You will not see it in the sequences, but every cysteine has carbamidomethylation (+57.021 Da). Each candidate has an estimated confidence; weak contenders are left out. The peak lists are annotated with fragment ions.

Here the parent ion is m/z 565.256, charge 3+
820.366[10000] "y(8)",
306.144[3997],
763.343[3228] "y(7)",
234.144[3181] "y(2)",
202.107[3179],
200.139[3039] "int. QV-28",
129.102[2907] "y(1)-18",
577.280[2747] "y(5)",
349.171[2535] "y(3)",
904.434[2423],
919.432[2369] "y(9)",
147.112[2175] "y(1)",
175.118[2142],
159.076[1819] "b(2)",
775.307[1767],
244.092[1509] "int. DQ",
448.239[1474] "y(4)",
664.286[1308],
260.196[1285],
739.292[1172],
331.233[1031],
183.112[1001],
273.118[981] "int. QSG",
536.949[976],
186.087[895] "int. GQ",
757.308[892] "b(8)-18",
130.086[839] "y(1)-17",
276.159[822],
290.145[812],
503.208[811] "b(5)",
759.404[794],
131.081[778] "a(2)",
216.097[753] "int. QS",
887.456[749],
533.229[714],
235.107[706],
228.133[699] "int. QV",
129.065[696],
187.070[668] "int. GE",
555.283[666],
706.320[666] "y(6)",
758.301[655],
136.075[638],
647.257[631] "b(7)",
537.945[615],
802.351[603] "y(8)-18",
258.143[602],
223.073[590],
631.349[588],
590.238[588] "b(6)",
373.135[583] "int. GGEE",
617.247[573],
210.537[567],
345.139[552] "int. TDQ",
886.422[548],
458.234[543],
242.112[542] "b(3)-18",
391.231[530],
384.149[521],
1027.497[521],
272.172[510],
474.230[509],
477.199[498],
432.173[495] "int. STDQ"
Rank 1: ASTDQSGQVGGEEVDSK (confidence 99%)
PTMs: none
Theoretical neutral mass: 1692.7439 Da
Share of listed intensity explained: 58%
Bonds covered: 13 of 16
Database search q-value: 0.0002

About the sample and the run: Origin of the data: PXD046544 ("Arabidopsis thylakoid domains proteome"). organism=Arabidopsis thaliana. The sample: strain: Col-0; genotype: wild type; material: thylakoid stroma lamellae fraction. Protein digestion was performed with trypsin. Tandem mass spectra were obtained on Q Exactive by means of HCD fragmentation.